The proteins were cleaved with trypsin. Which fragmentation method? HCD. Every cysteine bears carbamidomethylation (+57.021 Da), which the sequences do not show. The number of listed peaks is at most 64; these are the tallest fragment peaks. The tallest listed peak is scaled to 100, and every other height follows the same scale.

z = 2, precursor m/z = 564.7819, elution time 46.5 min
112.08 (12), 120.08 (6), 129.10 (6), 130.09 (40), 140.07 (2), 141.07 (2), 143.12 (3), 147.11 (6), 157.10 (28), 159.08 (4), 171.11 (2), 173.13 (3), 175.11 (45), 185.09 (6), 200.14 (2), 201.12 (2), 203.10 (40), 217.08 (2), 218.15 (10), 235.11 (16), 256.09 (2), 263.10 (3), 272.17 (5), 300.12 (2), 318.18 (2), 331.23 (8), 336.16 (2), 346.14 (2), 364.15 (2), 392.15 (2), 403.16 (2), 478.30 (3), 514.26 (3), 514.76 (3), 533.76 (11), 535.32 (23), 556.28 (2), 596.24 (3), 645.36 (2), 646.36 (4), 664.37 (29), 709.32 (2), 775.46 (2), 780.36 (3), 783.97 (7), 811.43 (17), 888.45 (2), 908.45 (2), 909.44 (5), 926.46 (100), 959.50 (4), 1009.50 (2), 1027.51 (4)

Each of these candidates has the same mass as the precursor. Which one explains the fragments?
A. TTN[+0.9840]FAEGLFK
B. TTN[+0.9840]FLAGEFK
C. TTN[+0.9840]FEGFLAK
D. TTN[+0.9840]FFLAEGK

(C)
Counting the matched b and y ions gives 7 for A, 7 for B, 10 for C and 7 for D.

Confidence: confident
Annotation: 120.08 F immonium, 129.10 y1-H2O, 130.09 y1-NH3, 147.11 y1, 175.11 a2, 185.09 b2-H2O, 200.14 y2-H2O, 201.12 y2-NH3, 203.10 b2, 217.08 internal TN[+0.9840], 218.15 y2, 235.11 internal N[+0.9840]F-CO, 263.10 internal N[+0.9840]F, 300.12 b3-H2O, 318.18 internal GFL, 331.23 y3, 346.14 internal TN[+0.9840]F-H2O, 364.15 internal TN[+0.9840]F, 392.15 internal N[+0.9840]FE, 478.30 y4, 535.32 y5, 646.36 y6-H2O, 664.37 y6, 811.43 y7, 908.45 y8-H2O, 909.44 y8-NH3, 926.46 y8, 1009.50 y9-H2O, 1027.51 y9